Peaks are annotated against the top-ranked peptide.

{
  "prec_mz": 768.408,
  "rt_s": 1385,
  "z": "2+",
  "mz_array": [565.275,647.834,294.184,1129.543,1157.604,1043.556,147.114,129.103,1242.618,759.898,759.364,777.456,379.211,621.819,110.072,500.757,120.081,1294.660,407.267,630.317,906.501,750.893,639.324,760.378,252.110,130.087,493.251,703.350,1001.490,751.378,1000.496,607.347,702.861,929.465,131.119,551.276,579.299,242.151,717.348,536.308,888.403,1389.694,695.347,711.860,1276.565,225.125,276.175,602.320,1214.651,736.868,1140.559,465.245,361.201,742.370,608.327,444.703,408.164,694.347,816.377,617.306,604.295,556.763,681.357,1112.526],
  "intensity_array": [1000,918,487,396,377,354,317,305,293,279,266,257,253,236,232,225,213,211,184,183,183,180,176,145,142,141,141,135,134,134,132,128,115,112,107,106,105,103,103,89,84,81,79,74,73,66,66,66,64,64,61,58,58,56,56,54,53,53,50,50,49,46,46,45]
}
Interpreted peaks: 565.275 b10++, 647.834 y11++, 294.184 y2, 1129.543 b10, 1157.604 y10, 1043.556 y9, 147.114 y1, 129.103 y1-H2O, 1242.618 b11, 759.898 precursor-NH3++, 759.364 b6, 777.456 y7, 379.211 b3, 621.819 b11++, 110.072 imm. H, 500.757 b9++, 120.081 imm. F, 1294.660 y11, 407.267 y3, 630.317 b5, 906.501 y8, 639.324 y11-NH3++, 252.110 int. HN, 130.087 y1-NH3, 493.251 b4, 703.350 y12-NH3++, 1000.496 b9, 607.347 y5, 702.861 y12-H2O++, 929.465 b8, 579.299 y10++, 242.151 b2, 536.308 y4, 1389.694 b12, 695.347 b12++, 711.860 y12++, 225.125 b2-NH3, 276.175 y2-H2O, 602.320 a5, 1140.559 y10-NH3, 361.201 b3-H2O, 816.377 b7, 556.763 b10-NH3++, 1112.526 b10-NH3
Peptide call: LQHNHEGLAELFK (99%)
Mods: none | Formula: C69H106N20O20 | Share of listed intensity explained: 85%

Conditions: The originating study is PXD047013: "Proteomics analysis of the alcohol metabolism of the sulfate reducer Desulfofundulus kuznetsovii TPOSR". The sample originates from Desulfofundulus sp. TPOSR. The study asks which enzymes a newly isolated thermophilic sulfate reducer uses to oxidise methanol, since its methyl transferase operon is incomplete. Cells were grown with sulfate and methanol, ethanol or lactate as electron donor, in medium with or without cobalt and vitamin B12, and whole-cell proteomes were compared by label-free quantification. Sample details: strain: TPOSR (DSM 110707); genome: GCF_011393055.1; material: cells; treatment: methanol (20 mM) as electron donor; time: mid-exponential phase. Cleaved with trypsin. Instrument: Orbitrap Exploris 480; fragmentation: HCD.